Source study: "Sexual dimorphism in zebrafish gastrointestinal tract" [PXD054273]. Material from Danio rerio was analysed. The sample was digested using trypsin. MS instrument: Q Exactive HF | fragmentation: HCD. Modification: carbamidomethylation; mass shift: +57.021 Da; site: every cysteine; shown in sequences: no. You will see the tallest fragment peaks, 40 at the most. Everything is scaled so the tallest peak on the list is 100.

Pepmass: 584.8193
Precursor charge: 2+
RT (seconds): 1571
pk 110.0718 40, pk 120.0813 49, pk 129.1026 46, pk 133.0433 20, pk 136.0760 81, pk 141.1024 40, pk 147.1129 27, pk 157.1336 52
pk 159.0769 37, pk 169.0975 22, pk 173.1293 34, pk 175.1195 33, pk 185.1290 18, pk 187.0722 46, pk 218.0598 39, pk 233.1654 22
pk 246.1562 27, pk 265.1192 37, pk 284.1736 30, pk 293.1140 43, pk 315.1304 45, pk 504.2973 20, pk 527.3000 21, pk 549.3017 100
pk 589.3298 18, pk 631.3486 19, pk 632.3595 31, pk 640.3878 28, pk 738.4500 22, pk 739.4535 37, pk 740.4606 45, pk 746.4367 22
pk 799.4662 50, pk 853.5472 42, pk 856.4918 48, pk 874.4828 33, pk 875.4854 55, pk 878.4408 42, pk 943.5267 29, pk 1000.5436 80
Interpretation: APGSGPLLTEAR (near certain)
Elemental formula: C50H85N15O17; Calculated monoisotopic mass: 1167.6248 Da; Precursor mass error: -0.6 ppm; Taxon: Danio rerio
Identified fragments: 549.3017 y11^2, 1000.5436 y10, 799.4662 y7, 856.4918 y8, 141.1024 a2, 175.1195 y1, 943.5267 y9, 246.1562 y2, 169.0975 b2, 589.3298 y5